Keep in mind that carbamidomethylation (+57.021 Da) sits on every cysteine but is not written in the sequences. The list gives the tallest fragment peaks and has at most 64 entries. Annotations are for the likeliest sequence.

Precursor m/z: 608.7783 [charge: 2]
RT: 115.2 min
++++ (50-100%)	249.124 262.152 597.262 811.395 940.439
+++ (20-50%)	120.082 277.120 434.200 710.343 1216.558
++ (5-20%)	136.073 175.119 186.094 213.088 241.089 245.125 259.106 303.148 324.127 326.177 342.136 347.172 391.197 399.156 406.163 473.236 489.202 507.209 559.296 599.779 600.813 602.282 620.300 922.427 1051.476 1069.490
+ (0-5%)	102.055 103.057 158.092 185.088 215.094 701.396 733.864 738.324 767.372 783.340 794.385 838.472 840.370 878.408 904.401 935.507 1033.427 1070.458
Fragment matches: 102.055 -> immonium E | 120.082 -> immonium F | 136.073 -> immonium Y | 158.092 -> y1-NH3 | 175.119 -> y1 | 245.125 -> y2-NH3 | 249.124 -> a2 | 259.106 -> b2-H2O | 262.152 -> y2 | 277.120 -> b2 | 406.163 -> b3 | 434.200 -> y4 | 489.202 -> b4-H2O | 507.209 -> b4 | 597.262 -> y5 | 599.779 -> parent-H2O++ | 602.282 -> b5-H2O | 620.300 -> b5 | 710.343 -> y6 | 811.395 -> y7 | 840.370 -> b7 | 922.427 -> y8-H2O | 940.439 -> y8 | 1051.476 -> y9-H2O | 1069.490 -> y9 | 1216.558 -> parent
Interpretation: FEETLYGDSR
Certainty: 0.99
Not ruled out: n/a
Mods: none
Elemental formula: C53H77N13O20
Precursor error: +1.0 ppm
Share of listed intensity explained: 83%
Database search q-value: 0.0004
Measured neutral mass: 1215.542 Da
Order not shown by the fragments: none

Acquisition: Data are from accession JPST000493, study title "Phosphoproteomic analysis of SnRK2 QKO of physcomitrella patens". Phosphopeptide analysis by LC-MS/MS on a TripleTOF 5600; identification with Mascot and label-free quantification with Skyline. Sample details: organism: Physcomitrella patens. Protein digestion was performed with trypsin. The instrument was TripleTOF 5600.